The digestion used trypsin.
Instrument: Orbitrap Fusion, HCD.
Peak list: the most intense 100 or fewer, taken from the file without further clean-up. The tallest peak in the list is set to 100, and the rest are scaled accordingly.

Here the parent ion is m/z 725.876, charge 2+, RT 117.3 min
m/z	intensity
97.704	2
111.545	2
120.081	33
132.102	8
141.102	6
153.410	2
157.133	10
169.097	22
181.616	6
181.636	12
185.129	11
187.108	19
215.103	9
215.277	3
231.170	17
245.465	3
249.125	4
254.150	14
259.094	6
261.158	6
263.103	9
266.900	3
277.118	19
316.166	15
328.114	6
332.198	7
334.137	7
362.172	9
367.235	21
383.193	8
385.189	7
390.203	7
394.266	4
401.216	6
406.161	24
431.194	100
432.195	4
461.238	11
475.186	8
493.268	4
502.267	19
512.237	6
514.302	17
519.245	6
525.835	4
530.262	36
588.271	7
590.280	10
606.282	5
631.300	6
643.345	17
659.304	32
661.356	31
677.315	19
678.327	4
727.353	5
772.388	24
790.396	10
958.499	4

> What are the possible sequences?
ALFEESIPAFDVL - confident, 99%

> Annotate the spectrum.
internal PAFD 431.19; internal PAFDV 530.26; Imm-F 120.08; b6-H2O 659.30; y6 661.36; b7-H2O 772.39; internal FEE 406.16; b6 677.32; y6-H2O 643.35; y2 231.17; internal PAF 316.17; b2 185.13; b4 461.24; a2 157.13; b7 790.40; b5 590.28; internal FDV 362.17; y1 132.10; internal AFD 334.14; b3 332.20; internal LFE 390.20; internal LFEE 519.25; internal PAFD+i 432.20; b9 958.50; y4 493.27

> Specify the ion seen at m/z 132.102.
That's y1 at m/z 132.102, in other words the last residue (L), charge 1+.

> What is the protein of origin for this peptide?
Glyoxylate/succinic semialdehyde reductase 1 (GLYR1, Q9LSV0), residues 141 to 153; the same sequence is also encoded elsewhere (other genes: 2).

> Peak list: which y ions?
y1, y2, y4 and y6.

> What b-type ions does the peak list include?
b2, b3, b4, b5, b6, b7 and b9.